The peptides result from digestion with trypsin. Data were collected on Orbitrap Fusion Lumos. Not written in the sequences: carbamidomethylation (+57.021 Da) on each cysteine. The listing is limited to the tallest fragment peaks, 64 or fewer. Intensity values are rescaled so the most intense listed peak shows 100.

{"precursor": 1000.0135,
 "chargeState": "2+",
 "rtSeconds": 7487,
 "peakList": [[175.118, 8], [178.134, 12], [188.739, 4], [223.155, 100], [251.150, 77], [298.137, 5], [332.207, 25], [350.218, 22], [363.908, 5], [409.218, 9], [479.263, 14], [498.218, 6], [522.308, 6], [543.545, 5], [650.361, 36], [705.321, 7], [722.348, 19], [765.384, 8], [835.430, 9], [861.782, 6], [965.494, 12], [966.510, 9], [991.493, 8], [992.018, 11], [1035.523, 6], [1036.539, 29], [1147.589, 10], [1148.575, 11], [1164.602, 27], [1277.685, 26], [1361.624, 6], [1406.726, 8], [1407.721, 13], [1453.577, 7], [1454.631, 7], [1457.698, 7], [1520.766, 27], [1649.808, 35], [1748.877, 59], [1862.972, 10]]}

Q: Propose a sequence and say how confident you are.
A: HIVENEIQASIDQIFSR
How sure: very strong, 99%

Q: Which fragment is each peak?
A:
223.155  a2
251.150  b2
1748.877  y15
650.361  y5
1649.808  y14
1036.539  y9
1164.602  y10
1520.766  y13
1277.685  y11
332.207  b3-18
350.218  b3
722.348  b6
479.263  b4
1407.721  y12 isotope
965.494  y8
835.430  b7
409.218  y3
1406.726  y12
175.118  y1
765.384  y6
991.493  prec-17^2+
705.321  b6-17
522.308  y4

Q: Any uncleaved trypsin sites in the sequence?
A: Missed sites: 0.

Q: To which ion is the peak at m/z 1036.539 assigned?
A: mz=1036.539; ion=y9; description=the last 9 residues (ASIDQIFSR), charge 1+

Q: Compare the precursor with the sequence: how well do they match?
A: Error -2.3 ppm vs. calculated m/z 1000.0158.

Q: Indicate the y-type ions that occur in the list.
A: y1, y3, y4, y5, y6, y8, y9, y10, y11, y12, y13, y14 and y15.